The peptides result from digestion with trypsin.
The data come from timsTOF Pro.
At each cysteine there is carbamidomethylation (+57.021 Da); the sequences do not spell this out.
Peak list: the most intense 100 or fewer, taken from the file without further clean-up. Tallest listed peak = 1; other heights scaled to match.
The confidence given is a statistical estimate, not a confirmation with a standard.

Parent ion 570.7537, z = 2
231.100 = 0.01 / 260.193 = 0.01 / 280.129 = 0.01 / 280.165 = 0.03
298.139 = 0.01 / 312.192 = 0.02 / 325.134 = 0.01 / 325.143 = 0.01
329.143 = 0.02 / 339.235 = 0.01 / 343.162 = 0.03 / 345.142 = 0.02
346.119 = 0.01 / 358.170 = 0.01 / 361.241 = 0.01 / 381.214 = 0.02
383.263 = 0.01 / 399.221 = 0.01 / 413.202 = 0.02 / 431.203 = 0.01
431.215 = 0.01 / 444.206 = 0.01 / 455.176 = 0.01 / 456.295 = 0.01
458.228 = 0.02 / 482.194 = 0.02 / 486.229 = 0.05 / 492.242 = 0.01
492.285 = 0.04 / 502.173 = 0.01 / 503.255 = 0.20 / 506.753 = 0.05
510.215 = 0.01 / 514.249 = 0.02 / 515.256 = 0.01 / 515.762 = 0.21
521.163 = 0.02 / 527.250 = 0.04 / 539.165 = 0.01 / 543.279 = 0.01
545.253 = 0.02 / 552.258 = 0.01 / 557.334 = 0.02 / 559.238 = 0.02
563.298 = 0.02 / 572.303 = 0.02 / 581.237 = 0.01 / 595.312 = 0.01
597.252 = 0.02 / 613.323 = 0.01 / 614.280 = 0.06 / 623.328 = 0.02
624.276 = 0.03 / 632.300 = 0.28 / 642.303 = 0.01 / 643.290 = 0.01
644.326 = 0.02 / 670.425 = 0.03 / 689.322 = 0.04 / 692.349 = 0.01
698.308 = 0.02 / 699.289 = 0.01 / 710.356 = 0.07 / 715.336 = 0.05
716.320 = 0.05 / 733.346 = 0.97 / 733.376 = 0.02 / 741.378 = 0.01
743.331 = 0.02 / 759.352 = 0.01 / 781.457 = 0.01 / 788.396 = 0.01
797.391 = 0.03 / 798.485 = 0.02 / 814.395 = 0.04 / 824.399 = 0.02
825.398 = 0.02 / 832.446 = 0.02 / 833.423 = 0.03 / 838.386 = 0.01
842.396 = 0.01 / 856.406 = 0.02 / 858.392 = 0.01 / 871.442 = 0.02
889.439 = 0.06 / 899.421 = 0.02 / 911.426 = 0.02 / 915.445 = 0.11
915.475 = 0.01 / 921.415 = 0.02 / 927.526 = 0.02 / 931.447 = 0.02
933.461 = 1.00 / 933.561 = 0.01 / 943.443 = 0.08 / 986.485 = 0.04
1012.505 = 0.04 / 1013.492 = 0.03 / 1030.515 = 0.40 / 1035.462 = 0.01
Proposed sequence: DNSNSMMTLK
Certainty: 90%
Other possibilities: nothing close
Modifications: none; Molecular formula: C44H77N13O18S2; Theoretical neutral mass: 1139.4951 Da; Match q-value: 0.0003; Precursor neutral mass: 1139.493 Da
Assignments: 710.36 y6 | 492.29 y4 | 824.40 y7 | 825.40 y7 M+1 | 911.43 y8 | 623.33 y5 | 260.19 y2 | 692.35 y6-H2O | 361.24 y3